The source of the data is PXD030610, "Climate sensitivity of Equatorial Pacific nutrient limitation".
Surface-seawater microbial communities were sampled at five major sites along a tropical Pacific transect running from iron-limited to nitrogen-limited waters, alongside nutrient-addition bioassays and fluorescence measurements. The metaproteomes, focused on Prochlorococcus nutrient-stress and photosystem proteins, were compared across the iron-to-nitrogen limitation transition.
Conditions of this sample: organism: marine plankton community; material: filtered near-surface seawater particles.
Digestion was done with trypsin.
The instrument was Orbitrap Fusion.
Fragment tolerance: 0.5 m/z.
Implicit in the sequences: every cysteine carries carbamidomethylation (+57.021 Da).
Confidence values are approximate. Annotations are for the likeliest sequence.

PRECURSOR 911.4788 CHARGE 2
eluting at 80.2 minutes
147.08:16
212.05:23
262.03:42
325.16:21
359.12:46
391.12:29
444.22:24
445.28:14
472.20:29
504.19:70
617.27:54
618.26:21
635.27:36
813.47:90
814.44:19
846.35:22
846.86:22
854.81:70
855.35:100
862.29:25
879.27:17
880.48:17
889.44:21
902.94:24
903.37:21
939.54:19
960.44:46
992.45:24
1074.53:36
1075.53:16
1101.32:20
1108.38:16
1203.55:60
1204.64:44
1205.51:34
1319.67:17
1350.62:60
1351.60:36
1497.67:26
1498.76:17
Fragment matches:
* 855.35 = y14^2
* 813.47 = y7
* 504.19 = y4
* 1203.55 = y10
* 1350.62 = y11
* 617.27 = y5
* 960.44 = y8
* 1204.64 = y10 M+1
* 262.03 = y2
* 1351.60 = y11 M+1
* 1074.53 = y9
* 472.20 = b4
* 391.12 = y3
* 1497.67 = y12
* 862.29 = b7
* 992.45 = b8-NH3
* 444.22 = a4
* 618.26 = y5 M+1
* 903.37 = parent-NH3^2
* 325.16 = b3
* 814.44 = y7 M+1
* 1498.76 = y12 M+1
* 1075.53 = y9 M+1
* 147.08 = y1
Top hit: IPNFFENFPVILEDK
Confidence in the match: 0.99
Also possible: -
Calculated mass: 1820.9349 Da
Error: +4.5 ppm
Explained intensity: 69%
Bonds covered: 12 of 14
Measured neutral mass: 1820.943 Da
Order not fixed by the main ion series: P2-N3, P9-V10